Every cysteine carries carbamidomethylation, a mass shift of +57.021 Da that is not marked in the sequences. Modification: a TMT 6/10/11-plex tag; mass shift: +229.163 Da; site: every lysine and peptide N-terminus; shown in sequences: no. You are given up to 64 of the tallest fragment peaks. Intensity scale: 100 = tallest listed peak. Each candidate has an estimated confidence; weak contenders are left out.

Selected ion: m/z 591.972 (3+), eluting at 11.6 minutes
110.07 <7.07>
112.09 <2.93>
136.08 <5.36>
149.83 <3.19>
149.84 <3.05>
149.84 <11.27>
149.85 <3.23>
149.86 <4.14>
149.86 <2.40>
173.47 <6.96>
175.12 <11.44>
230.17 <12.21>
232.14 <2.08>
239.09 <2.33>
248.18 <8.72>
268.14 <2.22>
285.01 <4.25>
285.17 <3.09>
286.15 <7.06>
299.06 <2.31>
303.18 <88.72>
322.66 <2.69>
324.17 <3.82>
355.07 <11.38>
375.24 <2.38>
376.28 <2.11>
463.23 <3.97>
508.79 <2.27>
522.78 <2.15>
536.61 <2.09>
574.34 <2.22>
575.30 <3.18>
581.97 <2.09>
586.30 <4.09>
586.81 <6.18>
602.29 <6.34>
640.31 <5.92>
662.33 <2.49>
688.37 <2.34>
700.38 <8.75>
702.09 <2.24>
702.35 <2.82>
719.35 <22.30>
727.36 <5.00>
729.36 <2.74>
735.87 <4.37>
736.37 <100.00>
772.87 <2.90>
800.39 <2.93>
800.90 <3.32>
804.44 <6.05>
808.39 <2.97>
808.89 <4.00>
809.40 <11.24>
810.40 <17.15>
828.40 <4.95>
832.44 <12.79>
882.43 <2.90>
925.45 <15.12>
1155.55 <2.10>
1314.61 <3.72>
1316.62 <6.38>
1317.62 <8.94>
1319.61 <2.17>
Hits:
1) SGGSGSGLPSRPSDQR (very high, 99%)
PTMs: only the fixed ones; Chemical formula: C68[13C]4H121N24[15N]O27; Matched intensity: 63%; Backbone bonds with an ion: 8 of 15; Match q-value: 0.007; Protein match: Vesicular-fusion protein SEC18 (CTHT_0006660, G0RYH0); Position in protein: 14-29; Organism: Chaetomium thermophilum; Neutral mass: 1772.894 Da
Fragment ions: 736.37 = b14++, 303.18 = y2, 719.35 = b7, 925.45 = y8-NH3, 832.44 = b8, 230.17 = cleaved tag, 175.12 = y1, 286.15 = y2-NH3, 602.29 = y5, 586.81 = b11++, 804.44 = a8, 727.36 = b14-H2O++, 828.40 = y7-NH3, 586.30 = precursor-NH3+++, 463.23 = y8-NH3++, 800.90 = b15++ iso1, 575.30 = b5, 285.17 = y2-H2O, 800.39 = b15++, 112.09 = imm R-NH3, 729.36 = y15++, 662.33 = b6

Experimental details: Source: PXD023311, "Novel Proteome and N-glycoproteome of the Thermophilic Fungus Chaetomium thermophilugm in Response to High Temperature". The material is from Thermochaetoides thermophila. Sample conditions: strain: CGMCC 3.17990; material: mycelium; medium: CCM medium; time: 3 days growth; temperature: 30, 50 and 55 °C mixed in one TMT set; fraction: 4. Digestion of the proteins employed trypsin. Instrument: Q Exactive Plus; fragmentation: HCD.